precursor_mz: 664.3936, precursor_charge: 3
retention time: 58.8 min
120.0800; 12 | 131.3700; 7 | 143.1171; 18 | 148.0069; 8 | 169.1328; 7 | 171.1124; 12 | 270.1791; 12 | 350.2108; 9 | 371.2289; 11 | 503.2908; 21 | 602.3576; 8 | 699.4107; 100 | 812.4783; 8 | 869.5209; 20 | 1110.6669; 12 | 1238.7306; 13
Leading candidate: GIVTPTAIQIQGIPVALSGR
Conf.: 90%
PTMs: none; Chemical formula: C89H155N25O26; Backbone bonds with an ion: 9 of 19; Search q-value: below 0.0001; Species: Caenorhabditis elegans; Observed mass: 1990.159 Da
Interpreted peaks: 503.2908 y5 | 602.3576 y6 | 699.4107 y7 | 350.2108 y7(2+) | 869.5209 y9 | 1110.6669 y11 | 1238.7306 y12 | 171.1124 b2 | 270.1791 b3 | 371.2289 b4 | 143.1171 a2

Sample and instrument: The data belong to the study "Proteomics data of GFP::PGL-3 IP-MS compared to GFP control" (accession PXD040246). The sample originates from Caenorhabditis elegans. Recorded for this sample: material: embryos; treatment: heat stress (26 °C); extract: GFP-Trap immunoprecipitation. Cleaved with trypsin. Instrument = Orbitrap Exploris 480; fragmentation = HCD.